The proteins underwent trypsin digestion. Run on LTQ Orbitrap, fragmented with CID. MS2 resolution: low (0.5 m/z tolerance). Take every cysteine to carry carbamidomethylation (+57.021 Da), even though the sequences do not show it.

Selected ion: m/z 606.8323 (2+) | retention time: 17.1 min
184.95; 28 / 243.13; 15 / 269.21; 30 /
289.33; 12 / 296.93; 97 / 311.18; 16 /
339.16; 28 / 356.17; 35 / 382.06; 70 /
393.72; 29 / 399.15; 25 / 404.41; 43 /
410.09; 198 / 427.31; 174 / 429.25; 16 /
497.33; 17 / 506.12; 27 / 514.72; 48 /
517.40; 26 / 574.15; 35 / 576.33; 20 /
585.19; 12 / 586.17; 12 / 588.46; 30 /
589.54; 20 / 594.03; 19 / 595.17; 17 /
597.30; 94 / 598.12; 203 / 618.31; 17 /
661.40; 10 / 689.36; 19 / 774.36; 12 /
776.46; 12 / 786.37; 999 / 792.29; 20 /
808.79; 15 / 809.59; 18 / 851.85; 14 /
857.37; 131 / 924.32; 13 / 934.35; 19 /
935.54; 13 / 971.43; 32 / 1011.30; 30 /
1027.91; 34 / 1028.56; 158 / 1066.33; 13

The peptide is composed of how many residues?
Residues: 13.

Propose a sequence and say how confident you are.
#1 ALGNAPATIDAAK: 99%

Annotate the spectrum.
y4 404.41
y5 517.40
y8 786.37
y8^2+ 393.72
y9 857.37
y10 971.43
y11 1028.56
y11^2+ 514.72
b2 184.95
b4 356.17
b5 427.31
b4-NH3 339.16
b5-NH3 410.09
a5 399.15
prec-H2O^2+ 598.12

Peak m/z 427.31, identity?
The signal at m/z 427.31 is annotated b5: the first 5 residues (ALGNA), charge 1+.

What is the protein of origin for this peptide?
2,3-diketo-L-gulonate-binding periplasmic protein YiaO (yiaO_1, A0A136WHI4, Anaerotignum neopropionicum), residues 68 to 80.

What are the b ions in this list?
b2, b4 and b5.